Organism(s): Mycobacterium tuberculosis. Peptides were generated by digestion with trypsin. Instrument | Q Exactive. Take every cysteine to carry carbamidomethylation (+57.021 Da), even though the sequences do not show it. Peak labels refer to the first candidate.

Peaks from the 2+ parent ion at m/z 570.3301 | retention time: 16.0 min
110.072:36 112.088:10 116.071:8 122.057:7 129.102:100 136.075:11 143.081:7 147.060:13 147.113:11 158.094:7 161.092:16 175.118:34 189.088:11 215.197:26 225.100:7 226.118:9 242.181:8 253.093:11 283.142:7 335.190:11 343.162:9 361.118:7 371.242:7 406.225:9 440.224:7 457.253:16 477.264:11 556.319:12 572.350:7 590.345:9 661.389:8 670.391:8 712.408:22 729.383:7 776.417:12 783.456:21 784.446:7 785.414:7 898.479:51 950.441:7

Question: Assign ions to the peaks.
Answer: y1 = 175.118, y4 = 457.253, y5 = 556.319, y7 = 712.408, y8 = 783.456, y9 = 898.479, y1-17 = 158.094, y4-17 = 440.224, int. PNA = 283.142, int. DAGV = 343.162, immonium R-17 = 112.088

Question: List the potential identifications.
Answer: LKDAGVVPNAR
Match confidence: 99%

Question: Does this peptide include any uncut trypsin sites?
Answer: Number missed: 1, directly after K2.

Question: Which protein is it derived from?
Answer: Iron-dependent repressor IdeR (ideR, P9WMH1), residues 184 to 194.

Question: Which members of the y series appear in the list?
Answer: y1, y4, y5, y7, y8 and y9.